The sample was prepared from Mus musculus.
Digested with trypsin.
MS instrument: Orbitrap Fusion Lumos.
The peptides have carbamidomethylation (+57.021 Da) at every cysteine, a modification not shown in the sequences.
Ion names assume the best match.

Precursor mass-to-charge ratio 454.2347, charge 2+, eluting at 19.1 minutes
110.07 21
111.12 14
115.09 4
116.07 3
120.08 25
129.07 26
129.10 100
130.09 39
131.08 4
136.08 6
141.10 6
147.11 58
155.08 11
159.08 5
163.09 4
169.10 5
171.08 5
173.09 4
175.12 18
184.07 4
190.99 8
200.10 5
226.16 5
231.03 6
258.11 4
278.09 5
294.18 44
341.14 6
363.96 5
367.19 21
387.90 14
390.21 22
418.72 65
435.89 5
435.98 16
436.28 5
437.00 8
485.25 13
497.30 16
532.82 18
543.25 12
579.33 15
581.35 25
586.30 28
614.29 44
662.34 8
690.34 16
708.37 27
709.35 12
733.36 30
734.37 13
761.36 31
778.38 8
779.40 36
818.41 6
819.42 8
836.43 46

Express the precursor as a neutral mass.
M = (m/z − 1.00728) × 2 = 906.455 Da.

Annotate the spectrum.
y1+ = 147.11, y2+ = 294.18, y4+ = 579.33, y5+ = 708.37, y6+ = 779.40, y6++ = 390.21, y7+ = 836.43, y7++ = 418.72, b2+ = 129.07, b3+ = 200.10, b5+ = 485.25, b6+ = 614.29, b7+ = 761.36, y1-H2O+ = 129.10, y1-NH3+ = 130.09, y7-H2O+ = 818.41, a6+ = 586.30, imm. F = 120.08

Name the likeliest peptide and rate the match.
AGAEREFK
Reliability: 99%

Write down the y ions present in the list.
y1, y2, y4, y5, y6 and y7.

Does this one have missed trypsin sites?
Total missed: 1 (after R5).

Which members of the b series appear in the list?
b2, b3, b5, b6 and b7.